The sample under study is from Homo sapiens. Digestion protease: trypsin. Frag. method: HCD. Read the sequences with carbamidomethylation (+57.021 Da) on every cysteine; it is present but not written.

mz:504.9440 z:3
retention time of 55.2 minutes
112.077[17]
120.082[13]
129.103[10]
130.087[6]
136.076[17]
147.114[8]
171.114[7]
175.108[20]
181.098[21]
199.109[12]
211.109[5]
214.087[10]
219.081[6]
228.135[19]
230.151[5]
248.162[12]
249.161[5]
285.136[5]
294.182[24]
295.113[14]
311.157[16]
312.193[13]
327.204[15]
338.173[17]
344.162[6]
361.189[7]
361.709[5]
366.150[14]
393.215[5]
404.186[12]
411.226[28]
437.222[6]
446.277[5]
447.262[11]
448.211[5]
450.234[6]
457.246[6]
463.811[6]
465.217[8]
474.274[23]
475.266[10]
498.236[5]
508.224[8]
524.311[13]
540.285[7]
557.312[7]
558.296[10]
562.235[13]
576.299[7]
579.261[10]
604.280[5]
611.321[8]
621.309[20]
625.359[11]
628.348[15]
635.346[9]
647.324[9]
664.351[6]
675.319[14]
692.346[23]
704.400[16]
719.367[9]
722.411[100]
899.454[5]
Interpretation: INVFM(ox)AVPTIYTK (99%)
Modified residues: oxidation on M5 | Molecular formula: C71H113N15O19S | Precursor mass error: +2.9 ppm | Cleavages seen: 11 of 12 | Protein's organism: Homo sapiens | Stretches of unproven order: I1-N2
Assignments: 120.082 imm(F) | 129.103 y1-H2O | 130.087 y1-NH3 | 136.076 imm(Y) | 147.114 y1 | 171.114 internal-AV | 181.098 internal-PT-H2O | 199.109 internal-PT | 211.109 b2-NH3 | 219.081 internal-M(ox)A | 228.135 b2 | 230.151 y2-H2O | 248.162 y2 | 294.182 internal-PTI-H2O | 295.113 internal-FM(ox) | 312.193 internal-PTI | 327.204 b3 | 361.189 internal-NVF | 361.709 y6^2+ | 366.150 internal-FM(ox)A | 393.215 y3-H2O | 411.226 y3 | 446.277 a4 | 457.246 b4-NH3 | 465.217 internal-VFM(ox)A | 474.274 b4 | 508.224 internal-NVFM(ox) | 524.311 y4 | 557.312 b5-CH4SO | 604.280 b5-NH3 | 621.309 b5 | 625.359 y5 | 628.348 b6-CH4SO | 664.351 a6 | 675.319 b6-NH3 | 692.346 b6 | 704.400 y6-H2O | 722.411 y6